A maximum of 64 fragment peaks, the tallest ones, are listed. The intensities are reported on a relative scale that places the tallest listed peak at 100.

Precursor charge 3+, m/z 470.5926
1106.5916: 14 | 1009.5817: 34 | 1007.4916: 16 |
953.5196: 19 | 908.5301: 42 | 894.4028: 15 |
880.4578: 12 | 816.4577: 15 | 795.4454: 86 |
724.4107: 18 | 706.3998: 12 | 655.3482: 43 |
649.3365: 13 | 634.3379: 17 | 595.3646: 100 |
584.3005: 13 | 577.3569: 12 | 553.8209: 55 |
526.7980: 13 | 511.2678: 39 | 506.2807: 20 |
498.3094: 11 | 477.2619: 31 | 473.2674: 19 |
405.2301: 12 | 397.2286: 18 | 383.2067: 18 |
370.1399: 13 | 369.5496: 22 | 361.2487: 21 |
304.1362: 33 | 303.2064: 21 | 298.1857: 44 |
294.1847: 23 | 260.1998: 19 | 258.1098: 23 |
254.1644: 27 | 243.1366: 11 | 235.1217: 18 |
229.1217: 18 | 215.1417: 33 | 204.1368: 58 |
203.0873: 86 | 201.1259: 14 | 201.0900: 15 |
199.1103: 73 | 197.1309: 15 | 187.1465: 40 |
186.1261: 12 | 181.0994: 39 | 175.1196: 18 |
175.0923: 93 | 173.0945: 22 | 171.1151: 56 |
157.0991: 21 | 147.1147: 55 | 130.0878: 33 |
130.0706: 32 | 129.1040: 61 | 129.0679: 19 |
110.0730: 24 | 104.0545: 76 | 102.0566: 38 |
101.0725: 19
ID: MATPTIAEPHTLK [99%]
Modified residues: none
Elemental formula: C62H104N16O19S
Calculated mass: 1408.7384 Da
Matched intensity: 66%
Measured neutral mass: 1408.756 Da
Stretches of unproven order: M1-A2
What each peak is: 102.0566 is E immonium, 104.0545 is M immonium, 110.0730 is H immonium, 129.1040 is y(1)-H2O, 130.0878 is y(1)-NH3, 147.1147 is y(1), 171.1151 is internal TP-CO, 173.0945 is internal AT, 175.0923 is a(2), 181.0994 is internal TP-H2O, 187.1465 is internal TI-CO, 197.1309 is internal TI-H2O, 199.1103 is internal TP, 201.0900 is internal AE, 203.0873 is b(2), 215.1417 is internal TI, 235.1217 is internal PH, 260.1998 is y(2), 298.1857 is y(5) 2+, 304.1362 is b(3), 361.2487 is y(3), 369.5496 is y(10) 3+, 498.3094 is y(4), 553.8209 is y(10) 2+, 577.3569 is y(5)-H2O, 595.3646 is y(5), 706.3998 is y(6)-H2O, 724.4107 is y(6), 795.4454 is y(7), 908.5301 is y(8), 1009.5817 is y(9)

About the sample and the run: Experimental condition: material: bacterial cells; medium: meat simulation medium; time: exponential growth phase. Cleavage enzyme: trypsin. Setup: Q Exactive HF-X, HCD.